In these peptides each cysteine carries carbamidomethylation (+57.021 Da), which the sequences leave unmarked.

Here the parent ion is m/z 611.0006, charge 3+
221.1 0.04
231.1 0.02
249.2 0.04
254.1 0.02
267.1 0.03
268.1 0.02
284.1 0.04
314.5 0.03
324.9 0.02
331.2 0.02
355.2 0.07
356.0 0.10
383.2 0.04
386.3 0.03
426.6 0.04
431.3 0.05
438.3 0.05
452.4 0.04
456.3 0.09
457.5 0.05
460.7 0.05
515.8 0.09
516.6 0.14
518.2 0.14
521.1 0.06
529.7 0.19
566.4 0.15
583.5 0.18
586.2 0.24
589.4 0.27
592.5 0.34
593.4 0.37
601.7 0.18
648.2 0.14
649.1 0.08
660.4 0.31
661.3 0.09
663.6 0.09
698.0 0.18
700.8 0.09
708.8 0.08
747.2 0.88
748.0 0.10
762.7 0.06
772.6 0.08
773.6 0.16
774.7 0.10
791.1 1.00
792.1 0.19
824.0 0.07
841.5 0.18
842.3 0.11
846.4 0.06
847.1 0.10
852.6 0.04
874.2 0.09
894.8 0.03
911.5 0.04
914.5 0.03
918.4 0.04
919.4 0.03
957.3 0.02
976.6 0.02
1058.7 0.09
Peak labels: 284.1: y2 +VR(+10); 431.3: y3 +F; 589.4: y5 +AS; 660.4: y6 +A; 773.6: y7 +I; 583.5: b5; 911.5: b8 +NVD; 456.3: b8++; 1058.7: b9 +F; 529.7: b9++; 700.8: b13++; 824.0: b15++ +FV; 566.4: b5-NH3; 518.2: y4 or y9++; 661.3: y6 isotope
Peptide: FGIK(+8)ENVDFIAASFVR(+10)
ID confidence: 99%
Lower-ranked matches: nothing close
Modifications: a heavy SILAC label on K4 and a heavy SILAC label on R16; Chemical formula: C73[13C]12H129N15[15N]6O23; Calculated monoisotopic mass: 1829.9795 Da; Explained intensity: 25%; Bond coverage: 8 of 15; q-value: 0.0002; Protein match: Pyruvate kinase (pyk, Q99TG5); Organism: Staphylococcus aureus

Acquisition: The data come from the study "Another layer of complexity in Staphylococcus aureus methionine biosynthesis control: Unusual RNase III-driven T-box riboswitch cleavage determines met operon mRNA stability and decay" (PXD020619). organism=Staphylococcus aureus subsp. aureus str. Newman. Sample conditions: strain: Newman; material: cells; medium: chemically defined medium without methionine; treatment: methionine addition after methionine deprivation; dose: 10 mM methionine. Digestion protease: trypsin. Low-resolution MS/MS; allow 0.5 m/z on fragment masses.